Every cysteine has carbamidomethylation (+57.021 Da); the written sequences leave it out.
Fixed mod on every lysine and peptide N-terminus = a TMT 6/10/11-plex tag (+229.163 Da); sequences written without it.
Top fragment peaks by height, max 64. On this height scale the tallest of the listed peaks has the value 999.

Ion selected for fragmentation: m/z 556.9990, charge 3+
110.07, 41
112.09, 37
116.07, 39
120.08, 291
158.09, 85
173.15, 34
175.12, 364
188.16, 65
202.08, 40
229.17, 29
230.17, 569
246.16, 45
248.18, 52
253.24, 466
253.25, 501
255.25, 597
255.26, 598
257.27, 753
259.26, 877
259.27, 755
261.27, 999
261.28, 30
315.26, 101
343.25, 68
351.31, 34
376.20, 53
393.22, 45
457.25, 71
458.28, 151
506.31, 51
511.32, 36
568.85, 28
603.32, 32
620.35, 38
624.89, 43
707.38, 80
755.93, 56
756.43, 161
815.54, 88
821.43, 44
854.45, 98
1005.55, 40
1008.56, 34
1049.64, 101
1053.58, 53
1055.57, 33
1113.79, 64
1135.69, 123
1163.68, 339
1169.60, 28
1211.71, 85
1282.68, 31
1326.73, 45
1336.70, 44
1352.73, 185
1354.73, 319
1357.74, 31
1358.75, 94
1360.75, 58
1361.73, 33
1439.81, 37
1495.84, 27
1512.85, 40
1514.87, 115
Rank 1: IDKFSNIFAR (very strong)
Elemental formula: C72[13C]8H127N17[15N]2O19; Calculated mass: 1667.9765 Da; Share of listed intensity explained: 28%; Backbone bonds with an ion: 9 of 9; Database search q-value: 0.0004; Observed mass: 1667.975 Da
What each peak is:
y1 175.12
y2 246.16
y3 393.22
y4 506.31
y5 620.35
y6 707.38
y7 854.45
y8 1211.71
y9 1326.73
b1 343.25
b2 458.28
b3 815.54
b5 1049.64
b6 1163.68
y1-NH3 158.09
y3-NH3 376.20
y5-NH3 603.32
a1 315.26
a6 1135.69
Imm-R-NH3 112.09
Imm-F 120.08
cleaved tag 230.17

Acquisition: Source species: Mytilus galloprovincialis. Proteolysis: trypsin. Instrument | LTQ Orbitrap Elite.